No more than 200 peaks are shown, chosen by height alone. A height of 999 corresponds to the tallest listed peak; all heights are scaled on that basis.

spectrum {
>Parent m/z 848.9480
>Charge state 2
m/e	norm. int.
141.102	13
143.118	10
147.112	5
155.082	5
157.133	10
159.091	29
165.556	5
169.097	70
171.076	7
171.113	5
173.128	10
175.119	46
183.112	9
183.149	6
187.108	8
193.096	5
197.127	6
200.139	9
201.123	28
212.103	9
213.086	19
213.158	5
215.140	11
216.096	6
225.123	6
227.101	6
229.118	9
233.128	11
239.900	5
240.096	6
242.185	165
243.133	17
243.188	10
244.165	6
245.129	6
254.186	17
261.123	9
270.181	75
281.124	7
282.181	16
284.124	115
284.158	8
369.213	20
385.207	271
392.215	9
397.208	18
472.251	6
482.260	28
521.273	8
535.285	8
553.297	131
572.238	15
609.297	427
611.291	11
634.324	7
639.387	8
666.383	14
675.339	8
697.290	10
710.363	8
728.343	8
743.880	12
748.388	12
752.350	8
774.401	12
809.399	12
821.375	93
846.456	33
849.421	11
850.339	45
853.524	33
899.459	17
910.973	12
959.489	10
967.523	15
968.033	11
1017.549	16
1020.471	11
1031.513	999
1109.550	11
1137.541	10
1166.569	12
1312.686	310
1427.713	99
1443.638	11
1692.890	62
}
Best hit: [Carbamidomethyl]-VLDPAIPIPDPYSSR, probability 75%; or another sequence or form, probability 25%
Marked peaks: 141.102 int. PA-CO, 169.097 int. PA, 175.119 y(1), 201.123 int. LD-CO, 213.086 int. DP, 229.118 int. LD, 233.128 int. PY-CO, 242.185 a(2), 243.188 a(2) iso1, 261.123 int. PY, 270.181 b(2), 282.181 int. PAI, 284.124 int. DPA, 385.207 b(3), 397.208 int. LDPA, 482.260 b(4), 535.285 b(5)-H2O, 553.297 b(5), 609.297 y(5), 666.383 b(6), 821.375 y(7), 1031.513 y(9), 1312.686 y(12), 1427.713 y(13)

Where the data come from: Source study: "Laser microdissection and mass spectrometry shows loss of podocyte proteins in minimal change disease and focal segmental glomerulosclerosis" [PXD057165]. This one is from Homo sapiens. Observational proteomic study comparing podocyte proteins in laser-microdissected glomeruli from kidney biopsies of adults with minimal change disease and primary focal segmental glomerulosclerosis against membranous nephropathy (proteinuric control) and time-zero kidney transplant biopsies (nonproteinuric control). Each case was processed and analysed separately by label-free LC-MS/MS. Sample conditions: material: kidney glomeruli (laser-microdissected, FFPE biopsy); clinical group: control (time zero kidney transplant). The sample was digested using trypsin. The peptides were measured on Q Exactive.